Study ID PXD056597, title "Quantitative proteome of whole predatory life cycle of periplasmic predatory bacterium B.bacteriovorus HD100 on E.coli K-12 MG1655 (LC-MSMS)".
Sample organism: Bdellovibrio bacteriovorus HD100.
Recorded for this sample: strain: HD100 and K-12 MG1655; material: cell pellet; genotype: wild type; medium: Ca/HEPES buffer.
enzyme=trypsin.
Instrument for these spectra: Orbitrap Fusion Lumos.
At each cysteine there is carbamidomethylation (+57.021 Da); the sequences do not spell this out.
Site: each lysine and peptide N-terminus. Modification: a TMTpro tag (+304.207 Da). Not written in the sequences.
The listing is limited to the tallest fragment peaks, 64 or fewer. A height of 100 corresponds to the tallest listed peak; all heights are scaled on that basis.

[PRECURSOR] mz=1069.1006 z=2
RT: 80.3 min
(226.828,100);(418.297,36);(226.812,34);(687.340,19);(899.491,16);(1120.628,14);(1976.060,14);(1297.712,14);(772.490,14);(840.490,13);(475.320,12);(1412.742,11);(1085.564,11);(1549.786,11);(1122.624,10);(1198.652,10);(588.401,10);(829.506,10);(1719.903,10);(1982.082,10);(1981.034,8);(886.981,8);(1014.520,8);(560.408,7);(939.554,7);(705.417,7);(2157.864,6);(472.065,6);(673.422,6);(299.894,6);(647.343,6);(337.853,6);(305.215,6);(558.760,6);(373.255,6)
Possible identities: {"LGIHDVIADVIPAQESR": "99%"}
Modifications: only the fixed ones
Formula: C88[13C]7H158N24[15N]2O29
Calculated monoisotopic mass: 2136.1864 Da
Error: +0.1 ppm
Explained intensity: 42%
Backbone bonds with an ion: 10 of 16
Protein: FHA domain-containing protein (Bd0472, Q6MQJ4)
Species: Bdellovibrio bacteriovorus
Neutral mass: 2136.187 Da
Order not shown by the fragments: V10-I11, P12-R17
Peak annotations:
  418.297 b1
  687.340 y6
  899.491 y8
  1297.712 y12
  840.490 b5
  475.320 b2
  1412.742 y13
  1085.564 y10
  1549.786 y14
  1198.652 y11
  588.401 b3
  1719.903 y16
  1014.520 y9
  560.408 a3
  939.554 b6
  305.215 cleaved tag